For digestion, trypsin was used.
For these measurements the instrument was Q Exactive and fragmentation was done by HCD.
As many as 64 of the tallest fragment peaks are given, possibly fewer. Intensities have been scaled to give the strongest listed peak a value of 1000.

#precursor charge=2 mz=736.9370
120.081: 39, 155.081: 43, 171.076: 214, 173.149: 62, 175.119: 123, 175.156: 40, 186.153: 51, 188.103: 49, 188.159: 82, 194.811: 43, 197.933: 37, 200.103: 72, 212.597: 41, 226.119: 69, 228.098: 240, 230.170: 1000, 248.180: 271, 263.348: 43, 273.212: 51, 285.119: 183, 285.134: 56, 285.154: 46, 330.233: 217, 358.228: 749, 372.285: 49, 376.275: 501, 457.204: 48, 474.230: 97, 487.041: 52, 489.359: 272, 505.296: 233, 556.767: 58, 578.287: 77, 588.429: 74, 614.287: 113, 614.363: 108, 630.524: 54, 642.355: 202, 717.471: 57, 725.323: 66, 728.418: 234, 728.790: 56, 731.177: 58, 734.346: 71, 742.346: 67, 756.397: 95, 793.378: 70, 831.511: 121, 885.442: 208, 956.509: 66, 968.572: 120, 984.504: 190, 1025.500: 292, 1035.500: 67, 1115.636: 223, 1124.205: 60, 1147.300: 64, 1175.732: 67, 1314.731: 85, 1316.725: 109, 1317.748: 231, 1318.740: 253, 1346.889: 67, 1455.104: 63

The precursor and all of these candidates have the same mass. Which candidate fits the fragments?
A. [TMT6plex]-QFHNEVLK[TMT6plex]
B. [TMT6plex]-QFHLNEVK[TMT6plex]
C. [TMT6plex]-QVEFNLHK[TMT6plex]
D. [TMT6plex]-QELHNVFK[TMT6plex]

Option A. Matched b and y ion counts: 13 for A, 7 for B, 3 for C and 3 for D.

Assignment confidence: 99%
Assigned peaks: 376.275 = y1, 489.359 = y2, 588.429 = y3, 717.471 = y4, 831.511 = y5, 968.572 = y6, 1115.636 = y7, 358.228 = b1, 505.296 = b2, 642.355 = b3, 756.397 = b4, 885.442 = b5, 984.504 = b6, 330.233 = a1, 614.363 = a3, 956.509 = a6, 728.418 = parent-NH3++, 285.134 = FH internal, 120.081 = imm. F, 230.170 = tag ion